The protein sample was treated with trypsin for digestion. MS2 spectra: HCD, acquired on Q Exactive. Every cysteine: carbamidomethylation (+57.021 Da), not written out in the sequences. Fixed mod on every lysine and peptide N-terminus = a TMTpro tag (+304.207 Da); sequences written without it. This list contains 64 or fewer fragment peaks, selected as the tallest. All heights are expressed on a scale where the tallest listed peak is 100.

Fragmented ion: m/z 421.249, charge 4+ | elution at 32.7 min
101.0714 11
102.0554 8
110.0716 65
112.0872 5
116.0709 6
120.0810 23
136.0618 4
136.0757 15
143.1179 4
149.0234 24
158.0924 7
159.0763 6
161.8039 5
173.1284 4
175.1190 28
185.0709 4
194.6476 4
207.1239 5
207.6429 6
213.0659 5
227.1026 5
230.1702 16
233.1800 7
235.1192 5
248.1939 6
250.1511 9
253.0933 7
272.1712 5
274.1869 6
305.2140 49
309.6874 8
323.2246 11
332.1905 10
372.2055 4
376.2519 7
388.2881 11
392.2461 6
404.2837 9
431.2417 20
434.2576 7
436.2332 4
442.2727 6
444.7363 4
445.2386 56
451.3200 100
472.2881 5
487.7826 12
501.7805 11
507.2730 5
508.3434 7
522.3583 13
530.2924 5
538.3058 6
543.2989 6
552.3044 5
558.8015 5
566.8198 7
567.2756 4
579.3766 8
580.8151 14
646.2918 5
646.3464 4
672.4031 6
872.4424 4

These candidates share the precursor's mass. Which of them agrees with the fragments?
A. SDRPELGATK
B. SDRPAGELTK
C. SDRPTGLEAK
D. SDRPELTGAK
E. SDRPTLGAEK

The peptide is SDRPELTGAK (D). Matched b and y ions: 7 for A, 4 for B, 7 for C, 10 for D and 6 for E.

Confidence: 0.99
Fragment matches:
immonium E: 102.0554
immonium R-NH3: 112.0872
whole tag: 305.2140
b_3++: 332.1905
b_4-NH3++: 372.2055
b_1: 392.2461
b_5-H2O++: 436.2332
b_5++: 445.2386
y_1: 451.3200
b_6++: 501.7805
b_2: 507.2730
y_2: 522.3583
b_7-H2O++: 543.2989
b_7++: 552.3044
y_3: 579.3766
b_8++: 580.8151
b_3-NH3: 646.3464
b_5-NH3: 872.4424